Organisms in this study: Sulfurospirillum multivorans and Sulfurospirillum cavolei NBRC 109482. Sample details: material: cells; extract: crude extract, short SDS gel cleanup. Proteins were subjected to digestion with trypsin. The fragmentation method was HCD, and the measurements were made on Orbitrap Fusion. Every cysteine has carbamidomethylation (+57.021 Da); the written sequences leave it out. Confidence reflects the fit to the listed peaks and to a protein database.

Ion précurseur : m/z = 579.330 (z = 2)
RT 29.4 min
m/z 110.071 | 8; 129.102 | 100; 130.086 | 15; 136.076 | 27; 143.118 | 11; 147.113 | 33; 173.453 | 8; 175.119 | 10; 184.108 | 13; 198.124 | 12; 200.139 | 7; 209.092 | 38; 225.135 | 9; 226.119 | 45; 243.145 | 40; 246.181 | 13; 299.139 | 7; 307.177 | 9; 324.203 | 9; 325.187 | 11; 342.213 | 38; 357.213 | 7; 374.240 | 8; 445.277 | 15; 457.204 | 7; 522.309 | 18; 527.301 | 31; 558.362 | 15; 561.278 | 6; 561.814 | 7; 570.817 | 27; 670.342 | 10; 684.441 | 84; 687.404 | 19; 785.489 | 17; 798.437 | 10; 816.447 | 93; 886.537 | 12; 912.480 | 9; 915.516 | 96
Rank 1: NKVEELAQVK, 0.99
Theoretical neutral mass: 1156.6452 Da
Backbone bonds with an ion: 9 of 9
Source protein: Protease IV (SMUL_0373, A0AA86DYR0)
Position in protein: 244-253
Taxon: Sulfurospirillum multivorans
Observed mass: 1156.645 Da
Stretches of unproven order: none
Peaks accounted for:
129.102	y(1)-H2O
130.086	y(1)-NH3
147.113	y(1)
225.135	b(2)-H2O
226.119	b(2)-NH3
243.145	b(2)
246.181	y(2)
324.203	b(3)-H2O
325.187	b(3)-NH3
342.213	b(3)
357.213	y(3)-NH3
374.240	y(3)
445.277	y(4)
522.309	y(9)^2
558.362	y(5)
570.817	parent-NH3^2
687.404	y(6)
798.437	y(7)-H2O
816.447	y(7)
912.480	b(8)
915.516	y(8)